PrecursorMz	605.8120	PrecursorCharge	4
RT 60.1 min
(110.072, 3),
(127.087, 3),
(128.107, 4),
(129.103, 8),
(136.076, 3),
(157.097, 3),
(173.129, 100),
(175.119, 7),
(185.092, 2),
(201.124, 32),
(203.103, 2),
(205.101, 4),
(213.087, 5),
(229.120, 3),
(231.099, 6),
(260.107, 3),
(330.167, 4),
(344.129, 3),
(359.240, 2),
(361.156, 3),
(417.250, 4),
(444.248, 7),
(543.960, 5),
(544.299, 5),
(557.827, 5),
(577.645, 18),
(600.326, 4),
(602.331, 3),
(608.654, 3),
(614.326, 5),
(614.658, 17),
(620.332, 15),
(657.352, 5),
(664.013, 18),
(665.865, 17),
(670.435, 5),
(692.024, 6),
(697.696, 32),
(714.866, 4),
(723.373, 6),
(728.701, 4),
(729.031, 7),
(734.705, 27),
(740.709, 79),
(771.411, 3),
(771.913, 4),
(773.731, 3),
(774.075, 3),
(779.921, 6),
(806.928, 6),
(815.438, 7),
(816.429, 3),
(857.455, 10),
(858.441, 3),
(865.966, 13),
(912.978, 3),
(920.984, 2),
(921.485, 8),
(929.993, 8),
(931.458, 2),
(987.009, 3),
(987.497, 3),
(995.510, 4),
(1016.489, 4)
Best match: TVETMQTALDSEIRSRNEAIR
ID confidence: 99%
Modifications: none
Calculated mass: 2419.2125 Da
Precursor error: +2.6 ppm
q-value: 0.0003
Measured neutral mass: 2419.219 Da
What each peak is: 173.129 (a2) | 740.709 (y19^3) | 201.124 (b2) | 697.696 (y18^3) | 577.645 (y15^3) | 664.013 (y17^3) | 665.865 (y11^2) | 620.332 (y16^3) | 865.966 (y15^2) | 857.455 (y15-NH3^2) | 929.993 (y16^2) | 921.485 (y16-NH3^2) | 815.438 (y14^2) | 444.248 (y11^3) | 175.119 (y1) | 806.928 (y14-NH3^2) | 779.921 (y13^2) | 723.373 (y12^2) | 231.099 (ET internal) | 544.299 (y14^3 iso1) | 557.827 (y9^2) | 213.087 (ET-H2O internal) | 543.960 (y14^3) | 657.352 (y11-NH3^2) | 714.866 (y12-NH3^2) | 330.167 (b3) | 995.510 (y17^2) | 771.913 (y13-NH3^2 iso1) | 771.411 (y13-NH3^2) | 773.731 (y20^3) | 602.331 (y5) | 361.156 (TMQ internal) | 260.107 (MQ internal) | 987.009 (y17-NH3^2) | 229.120 (VE internal) | 920.984 (y16-H2O^2) | 359.240 (y3) | 203.103 (ET-CO internal)

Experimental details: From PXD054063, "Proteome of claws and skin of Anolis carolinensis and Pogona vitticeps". The study covers Anolis carolinensis and Pogona vitticeps. The peptides result from digestion with trypsin. Peptides were fragmented with HCD and the spectra were recorded on Orbitrap Exploris 480.